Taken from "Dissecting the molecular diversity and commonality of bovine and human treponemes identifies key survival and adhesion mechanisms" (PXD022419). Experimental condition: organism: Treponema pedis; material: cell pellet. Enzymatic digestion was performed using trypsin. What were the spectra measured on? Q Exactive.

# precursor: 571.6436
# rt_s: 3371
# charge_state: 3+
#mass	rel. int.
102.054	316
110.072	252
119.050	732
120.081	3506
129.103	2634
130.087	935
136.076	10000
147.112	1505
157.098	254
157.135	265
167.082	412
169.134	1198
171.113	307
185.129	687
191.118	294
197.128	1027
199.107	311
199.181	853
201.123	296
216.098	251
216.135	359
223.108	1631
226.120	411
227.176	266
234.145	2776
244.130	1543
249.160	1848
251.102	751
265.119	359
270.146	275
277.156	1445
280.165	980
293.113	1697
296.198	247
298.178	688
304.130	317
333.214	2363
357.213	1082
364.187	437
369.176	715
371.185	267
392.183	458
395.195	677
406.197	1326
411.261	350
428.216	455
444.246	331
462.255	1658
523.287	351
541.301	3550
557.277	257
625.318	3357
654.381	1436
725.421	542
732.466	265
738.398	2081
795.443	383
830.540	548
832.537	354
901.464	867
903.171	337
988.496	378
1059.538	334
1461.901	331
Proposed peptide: KDPSILASYLYEVSK (very strong, 99%)
Explained intensity: 78%; Protein: Arginine--tRNA ligase (argS, S6A824); Position in protein: 527-541; Neutral mass: 1711.909 Da; Order not fixed by the main ion series: K1-D2, P3-S4
Annotation: 147.112 -> y1; 234.145 -> y2; 333.214 -> y3; 462.255 -> y4; 625.318 -> y5; 738.398 -> y6; 901.464 -> y7; 988.496 -> y8; 1059.538 -> y9; 244.130 -> b2; 428.216 -> b4; 541.301 -> b5; 654.381 -> b6; 725.421 -> b7; 129.103 -> y1-H2O; 130.087 -> y1-NH3; 444.246 -> y4-H2O; 226.120 -> b2-H2O; 523.287 -> b5-H2O; 216.135 -> a2; 157.135 -> internal-LA-CO; 185.129 -> internal-LA; 199.181 -> internal-IL-CO; 201.123 -> internal-SI; 223.108 -> internal-SY-CO; 227.176 -> internal-IL; 249.160 -> internal-YL-CO; 251.102 -> internal-SY; 265.119 -> internal-YE-CO; 277.156 -> internal-YL; 280.165 -> internal-PSI-H2O; 293.113 -> internal-YE; 298.178 -> internal-PSI; 364.187 -> internal-SYL; 392.183 -> internal-YEV; 406.197 -> internal-LYE; 411.261 -> internal-PSIL; 102.054 -> Imm-E; 136.076 -> Imm-Y